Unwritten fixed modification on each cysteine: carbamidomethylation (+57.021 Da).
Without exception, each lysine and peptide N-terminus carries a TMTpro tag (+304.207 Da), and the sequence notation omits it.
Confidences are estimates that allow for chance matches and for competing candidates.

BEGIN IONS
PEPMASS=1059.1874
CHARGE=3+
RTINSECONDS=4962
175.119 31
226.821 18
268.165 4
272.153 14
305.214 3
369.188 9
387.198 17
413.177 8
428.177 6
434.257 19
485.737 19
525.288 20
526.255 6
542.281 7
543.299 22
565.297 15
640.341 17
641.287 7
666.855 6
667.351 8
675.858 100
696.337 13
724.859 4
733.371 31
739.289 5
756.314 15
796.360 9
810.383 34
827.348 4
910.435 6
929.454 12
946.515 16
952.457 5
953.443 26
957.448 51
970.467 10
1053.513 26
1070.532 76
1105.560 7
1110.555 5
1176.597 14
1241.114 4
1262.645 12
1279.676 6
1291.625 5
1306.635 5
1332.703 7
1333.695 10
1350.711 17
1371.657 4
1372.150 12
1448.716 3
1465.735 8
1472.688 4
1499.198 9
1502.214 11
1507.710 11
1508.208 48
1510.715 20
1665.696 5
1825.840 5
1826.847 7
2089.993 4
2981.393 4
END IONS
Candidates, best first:
* EMMNFLPSNNLDDAPVLPTNDRPDR (99%)
Calculated mass: 3174.5399 Da
Mass error: +0.2 ppm
Explained intensity: 75%
Backbone bonds with an ion: 14 of 24
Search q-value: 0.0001
Source protein: Propionyl-CoA carboxylase beta chain (pccB, Q6MGR4)
Precursor neutral mass: 3174.540 Da
Interpreted peaks: 175.119 [y1]; 268.165 [int(APV)]; 272.153 [y4++]; 305.214 [tag ion]; 369.188 [y3-H2O]; 387.198 [y3]; 413.177 [int(PSNN)]; 428.177 [int(PTND)]; 434.257 [b1]; 485.737 [y8++]; 525.288 [y4-H2O]; 542.281 [y9++]; 543.299 [y4]; 565.297 [b2]; 640.341 [y11++]; 641.287 [int(PSNNLD)]; 666.855 [y12-H2O++]; 667.351 [y12-NH3++]; 675.858 [y12++]; 696.337 [b3]; 724.859 [y13-NH3++]; 733.371 [y13++]; 810.383 [b4]; 929.454 [a5]; 952.457 [y8-H2O]; 953.443 [y8-NH3]; 957.448 [b5]; 970.467 [y8]; 1053.513 [y19++]; 1070.532 [b6]; 1262.645 [y11-NH3]; 1279.676 [y11]; 1332.703 [y12-H2O]; 1333.695 [y12-NH3]; 1350.711 [y12]; 1371.657 [y24++]; 1372.150 [y24++ iso1]; 1448.716 [y13-NH3]; 1465.735 [y13]; 1825.840 [b13]; 1826.847 [b13 iso1]

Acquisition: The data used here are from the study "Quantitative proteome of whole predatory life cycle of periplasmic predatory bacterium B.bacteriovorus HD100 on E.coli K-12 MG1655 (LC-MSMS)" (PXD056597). Species sampled: Bdellovibrio bacteriovorus HD100. The sample: strain: HD100 and K-12 MG1655; material: cell pellet; genotype: wild type; medium: Ca/HEPES buffer. Proteins were subjected to digestion with trypsin. Instrument = Orbitrap Fusion Lumos.